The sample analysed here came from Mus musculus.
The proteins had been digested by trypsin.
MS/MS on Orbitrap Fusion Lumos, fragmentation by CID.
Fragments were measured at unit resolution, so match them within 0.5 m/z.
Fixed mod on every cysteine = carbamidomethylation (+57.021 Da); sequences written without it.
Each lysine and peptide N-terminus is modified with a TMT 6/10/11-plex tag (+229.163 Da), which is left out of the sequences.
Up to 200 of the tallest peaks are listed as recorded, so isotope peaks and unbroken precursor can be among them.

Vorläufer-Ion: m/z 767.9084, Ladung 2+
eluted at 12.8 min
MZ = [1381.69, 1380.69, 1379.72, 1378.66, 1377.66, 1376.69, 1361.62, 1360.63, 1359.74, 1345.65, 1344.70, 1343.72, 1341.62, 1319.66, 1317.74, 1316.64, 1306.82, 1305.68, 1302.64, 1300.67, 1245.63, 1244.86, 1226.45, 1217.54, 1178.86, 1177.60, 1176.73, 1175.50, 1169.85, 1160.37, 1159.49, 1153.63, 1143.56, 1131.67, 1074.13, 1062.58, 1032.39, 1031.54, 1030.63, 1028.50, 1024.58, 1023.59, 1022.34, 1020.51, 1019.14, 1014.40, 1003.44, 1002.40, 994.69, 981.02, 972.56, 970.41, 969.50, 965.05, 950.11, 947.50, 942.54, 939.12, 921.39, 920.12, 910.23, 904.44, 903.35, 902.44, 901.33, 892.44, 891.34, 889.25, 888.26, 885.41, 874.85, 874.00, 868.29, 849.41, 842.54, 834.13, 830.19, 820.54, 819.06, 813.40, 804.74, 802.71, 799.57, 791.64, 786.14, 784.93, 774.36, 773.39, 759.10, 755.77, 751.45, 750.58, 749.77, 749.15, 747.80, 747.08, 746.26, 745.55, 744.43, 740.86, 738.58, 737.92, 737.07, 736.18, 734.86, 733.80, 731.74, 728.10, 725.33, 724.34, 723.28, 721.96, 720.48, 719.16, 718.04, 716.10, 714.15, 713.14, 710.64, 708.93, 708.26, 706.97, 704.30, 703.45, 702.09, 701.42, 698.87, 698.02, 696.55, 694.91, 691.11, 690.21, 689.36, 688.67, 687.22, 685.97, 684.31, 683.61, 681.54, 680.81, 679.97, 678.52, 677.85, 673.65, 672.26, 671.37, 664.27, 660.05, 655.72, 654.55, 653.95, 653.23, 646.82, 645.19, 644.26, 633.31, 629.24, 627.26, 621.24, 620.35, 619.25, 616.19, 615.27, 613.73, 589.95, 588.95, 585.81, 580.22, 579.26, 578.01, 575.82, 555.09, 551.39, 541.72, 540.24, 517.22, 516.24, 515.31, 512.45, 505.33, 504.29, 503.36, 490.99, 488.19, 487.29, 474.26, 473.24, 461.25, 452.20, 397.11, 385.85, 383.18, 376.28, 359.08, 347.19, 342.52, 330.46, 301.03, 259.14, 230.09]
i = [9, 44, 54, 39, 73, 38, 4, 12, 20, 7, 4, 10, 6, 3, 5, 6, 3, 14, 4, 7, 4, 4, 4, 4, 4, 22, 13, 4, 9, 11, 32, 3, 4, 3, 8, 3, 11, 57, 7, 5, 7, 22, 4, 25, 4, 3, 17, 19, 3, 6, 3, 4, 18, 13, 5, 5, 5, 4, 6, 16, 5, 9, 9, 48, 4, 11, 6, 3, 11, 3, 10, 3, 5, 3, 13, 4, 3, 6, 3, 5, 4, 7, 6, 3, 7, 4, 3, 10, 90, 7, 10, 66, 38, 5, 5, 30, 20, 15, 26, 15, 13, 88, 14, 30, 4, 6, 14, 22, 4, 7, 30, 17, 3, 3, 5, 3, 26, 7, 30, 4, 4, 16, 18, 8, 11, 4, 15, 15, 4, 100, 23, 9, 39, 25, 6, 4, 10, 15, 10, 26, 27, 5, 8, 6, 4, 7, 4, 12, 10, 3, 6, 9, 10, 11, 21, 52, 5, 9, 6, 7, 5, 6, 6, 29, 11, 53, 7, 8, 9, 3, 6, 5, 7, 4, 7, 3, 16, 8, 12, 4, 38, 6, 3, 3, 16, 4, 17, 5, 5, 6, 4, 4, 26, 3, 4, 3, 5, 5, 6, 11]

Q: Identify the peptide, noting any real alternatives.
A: EREEEEQK
ID confidence: 98%

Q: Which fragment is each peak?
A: 376.28 (y1) | 504.29 (y2) | 633.31 (y3) | 1020.51 (y6) | 1176.73 (y7) | 588.95 (y7^2) | 515.31 (b2) | 644.26 (b3) | 773.39 (b4) | 902.44 (b5) | 1031.54 (b6) | 1159.49 (b7) | 744.43 (y4-H2O) | 627.26 (b3-NH3) | 885.41 (b5-NH3) | 1014.40 (b6-NH3) | 487.29 (a2 or y2-NH3) | 759.10 (precursor-H2O^2) | 505.33 (y2 iso1) | 645.19 (b3 iso1) | 745.55 (y4-H2O iso1) | 774.36 (b4 iso1) | 903.35 (b5 iso1) | 1032.39 (b6 iso1) | 1160.37 (b7 iso1)

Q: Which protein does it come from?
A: Apoptotic chromatin condensation inducer in the nucleus (Acin1, Q9JIX8), residues 1253 to 1260 (other genes whose proteins hold it: 1).